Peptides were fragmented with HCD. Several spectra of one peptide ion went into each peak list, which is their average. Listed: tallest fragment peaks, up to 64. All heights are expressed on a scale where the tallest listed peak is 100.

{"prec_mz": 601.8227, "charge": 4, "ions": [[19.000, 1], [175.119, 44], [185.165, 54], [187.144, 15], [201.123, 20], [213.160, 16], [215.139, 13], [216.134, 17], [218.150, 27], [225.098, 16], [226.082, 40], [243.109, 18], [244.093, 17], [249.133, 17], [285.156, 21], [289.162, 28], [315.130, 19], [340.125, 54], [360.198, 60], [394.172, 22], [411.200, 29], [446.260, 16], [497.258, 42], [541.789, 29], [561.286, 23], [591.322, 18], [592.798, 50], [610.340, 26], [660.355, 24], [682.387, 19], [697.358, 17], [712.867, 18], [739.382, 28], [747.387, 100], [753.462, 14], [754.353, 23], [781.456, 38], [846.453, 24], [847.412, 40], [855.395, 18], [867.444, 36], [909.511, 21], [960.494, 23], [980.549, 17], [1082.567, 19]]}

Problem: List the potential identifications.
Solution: LVDRPTVQANEVSKQELHAGGR [confident]

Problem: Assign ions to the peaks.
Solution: y(4)+ (360.198), a(2)+ (185.165), y(1)+ (175.119), y(5)+ (497.258), internal-NE-H2O (226.082), b(7)+ (781.456), y(8)+ (867.444), y(10)++ (541.789), y(3)+ (289.162), y(7)+ (739.382), y(6)+ (610.340), b(8)+ (909.511), internal-TV (201.123), y(10)+ (1082.567), b(6)+ (682.387), internal-ANE (315.130), y(11)++ (591.322), y(13)++ (712.867), internal-SK (216.134), b(9)+ (980.549), internal-NE (244.093), y(5)++ (249.133), b(2)+ (213.160), b(8)-H2O++ (446.260), a(7)+ (753.462)

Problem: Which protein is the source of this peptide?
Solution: G/U mismatch-specific DNA glycosylase (mug, P0A9H1), residues 69 to 90.